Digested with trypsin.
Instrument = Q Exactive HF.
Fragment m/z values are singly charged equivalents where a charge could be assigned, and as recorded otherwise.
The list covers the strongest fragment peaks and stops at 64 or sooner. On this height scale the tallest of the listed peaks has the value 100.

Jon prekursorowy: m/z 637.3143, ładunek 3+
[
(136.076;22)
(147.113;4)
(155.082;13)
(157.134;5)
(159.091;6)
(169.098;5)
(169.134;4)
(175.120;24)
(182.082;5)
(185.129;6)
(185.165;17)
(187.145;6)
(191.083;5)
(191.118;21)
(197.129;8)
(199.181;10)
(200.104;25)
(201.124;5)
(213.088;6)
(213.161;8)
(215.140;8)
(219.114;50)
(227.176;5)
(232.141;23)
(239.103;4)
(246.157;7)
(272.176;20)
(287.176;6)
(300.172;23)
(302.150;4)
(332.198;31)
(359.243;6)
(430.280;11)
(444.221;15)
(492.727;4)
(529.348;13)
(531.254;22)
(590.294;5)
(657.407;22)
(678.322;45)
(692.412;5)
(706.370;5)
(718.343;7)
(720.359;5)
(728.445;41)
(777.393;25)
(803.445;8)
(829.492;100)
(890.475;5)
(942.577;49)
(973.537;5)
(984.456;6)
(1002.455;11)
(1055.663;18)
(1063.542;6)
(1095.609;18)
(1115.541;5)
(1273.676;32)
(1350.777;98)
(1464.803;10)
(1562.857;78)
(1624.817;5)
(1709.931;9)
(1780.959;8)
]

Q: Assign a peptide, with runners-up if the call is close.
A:
  APDGTLYNTSLVFSPDGR - firm

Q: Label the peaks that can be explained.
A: immonium Y 136.076 | b2 169.098 | y1 175.120 | y2 232.141 | y4 444.221 | y5 531.254 | y6 678.322 | b7 718.343 | y7 777.393 | y8 890.475 | b10-H2O 1002.455 | b11-H2O 1115.541

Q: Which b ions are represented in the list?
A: b2 and b7.

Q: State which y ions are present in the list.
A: y1, y2, y4, y5, y6, y7 and y8.

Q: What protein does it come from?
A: 2-oxoglutaramate amidase (SRIMR7_20170, A0ABY3Z3Y0), residues 87 to 104.